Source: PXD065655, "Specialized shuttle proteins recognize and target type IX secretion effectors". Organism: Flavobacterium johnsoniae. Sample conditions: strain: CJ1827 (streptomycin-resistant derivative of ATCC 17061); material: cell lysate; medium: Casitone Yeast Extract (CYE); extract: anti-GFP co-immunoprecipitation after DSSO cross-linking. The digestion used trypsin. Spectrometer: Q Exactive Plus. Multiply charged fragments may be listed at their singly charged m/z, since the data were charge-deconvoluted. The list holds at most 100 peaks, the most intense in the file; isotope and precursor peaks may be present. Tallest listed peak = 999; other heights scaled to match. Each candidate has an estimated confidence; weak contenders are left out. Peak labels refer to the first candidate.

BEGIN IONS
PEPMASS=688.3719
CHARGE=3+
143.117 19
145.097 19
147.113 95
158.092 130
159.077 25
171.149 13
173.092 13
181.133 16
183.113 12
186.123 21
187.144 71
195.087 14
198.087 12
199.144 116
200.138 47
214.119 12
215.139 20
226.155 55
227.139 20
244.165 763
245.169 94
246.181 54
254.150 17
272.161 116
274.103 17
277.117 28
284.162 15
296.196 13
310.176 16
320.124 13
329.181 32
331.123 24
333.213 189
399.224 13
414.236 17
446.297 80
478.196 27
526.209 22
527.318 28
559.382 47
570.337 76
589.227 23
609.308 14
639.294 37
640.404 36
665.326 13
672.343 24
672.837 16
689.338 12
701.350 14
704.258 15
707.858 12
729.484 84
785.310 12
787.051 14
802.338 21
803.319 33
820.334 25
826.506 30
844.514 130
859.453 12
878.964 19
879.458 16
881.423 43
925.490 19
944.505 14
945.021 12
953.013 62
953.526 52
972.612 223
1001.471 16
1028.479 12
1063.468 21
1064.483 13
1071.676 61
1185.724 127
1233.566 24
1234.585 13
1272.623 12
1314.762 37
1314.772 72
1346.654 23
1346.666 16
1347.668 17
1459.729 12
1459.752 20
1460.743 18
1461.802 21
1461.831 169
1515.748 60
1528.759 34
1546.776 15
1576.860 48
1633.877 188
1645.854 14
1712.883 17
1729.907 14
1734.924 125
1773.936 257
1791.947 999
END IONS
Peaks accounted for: y1 = 147.113, y2 = 246.181, y3 = 333.213, y4 = 446.297, y5 = 559.382, y7 = 729.484, y8 = 844.514, y9 = 972.612, y10 = 1071.676, y11 = 1185.724, y12 = 1314.762, y13 = 1461.831, y14 = 1576.860, y15 = 1633.877, y16 = 1734.924, y17 = 1791.947, y18 2+ = 953.013, b1 = 159.077, b2 = 272.161, b3 = 329.181, y4-NH3 2+ = 215.139, y8-H2O = 826.506, y16-NH3 2+ = 859.453, y17-H2O = 1773.936, y18-NH3 2+ = 944.505, b2-H2O = 254.150, b16-H2O = 1712.883, a2 = 244.165, internal NV-CO = 186.123, internal NV = 214.119, internal TGD = 274.103, internal FE = 277.117, internal GDF = 320.124, internal GTGD = 331.123, internal DGLL = 399.224, internal KDGL = 414.236, a2 iso1 = 245.169
Call: (cam)-TLGTGDFENVKDGLLISVK 85%
Mods: carbamidomethylation on the N-terminus; Chemical formula: C91H151N23O31; Precursor mass error: -0.4 ppm; Source protein: T9SS sorting signal type C domain-containing protein (SAMN05444388_1341, A0A1M5WDX0); Location: 376-394; Order not fixed by the main ion series: G13-L14